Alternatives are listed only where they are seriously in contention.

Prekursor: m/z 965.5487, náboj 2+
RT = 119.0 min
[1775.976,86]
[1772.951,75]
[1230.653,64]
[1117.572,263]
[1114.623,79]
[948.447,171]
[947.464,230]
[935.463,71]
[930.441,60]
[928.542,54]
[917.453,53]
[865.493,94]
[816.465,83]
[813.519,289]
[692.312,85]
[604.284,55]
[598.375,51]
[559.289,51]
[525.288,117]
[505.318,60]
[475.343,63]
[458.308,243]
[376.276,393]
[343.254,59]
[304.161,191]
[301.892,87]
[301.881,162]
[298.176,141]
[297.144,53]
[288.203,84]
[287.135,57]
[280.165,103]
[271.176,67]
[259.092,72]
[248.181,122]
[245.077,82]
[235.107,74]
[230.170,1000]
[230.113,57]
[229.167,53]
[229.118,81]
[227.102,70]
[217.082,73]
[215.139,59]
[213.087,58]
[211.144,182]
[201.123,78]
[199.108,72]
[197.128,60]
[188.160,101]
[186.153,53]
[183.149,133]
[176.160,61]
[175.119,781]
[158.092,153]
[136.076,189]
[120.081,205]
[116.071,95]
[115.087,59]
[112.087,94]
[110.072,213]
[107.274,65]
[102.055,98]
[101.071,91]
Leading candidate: VTK[TMT6plex]EEWDIIEGLIR [0.99]
Calculated mass: 1929.0774 Da; Error: +2.8 ppm; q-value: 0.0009; From protein: 2,4-dienoyl-CoA reductase [(3E)-enoyl-CoA-producing], mitochondrial (Decr1, Q9CQ62); Location: 317-330; Organism: Mus musculus; Precursor neutral mass: 1929.083 Da; Order taken from the database: V1-T2, K3-E5, I9-E10, G11-L12
Marked peaks: 102.055 imm. E | 112.087 imm. R-NH3 | 158.092 y1-NH3+ | 175.119 y1+ | 201.123 b2+ | 230.170 tag ion | 271.176 y2-NH3+ | 288.203 y2+ | 458.308 y4+ | 559.289 b7++ | 813.519 y7+ | 816.465 b5+ | 865.493 y12++ | 928.542 y8+ | 1114.623 y9+ | 1117.572 b7+ | 1230.653 b8+

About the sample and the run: Biological source: Mus musculus. Recorded for this sample: material: heart; mixed conditions: sexes and strains or genotypes in one TMT set; fraction: 3. Proteolysis was carried out with trypsin. The instrument was Q Exactive HF, and the fragmentation method was HCD.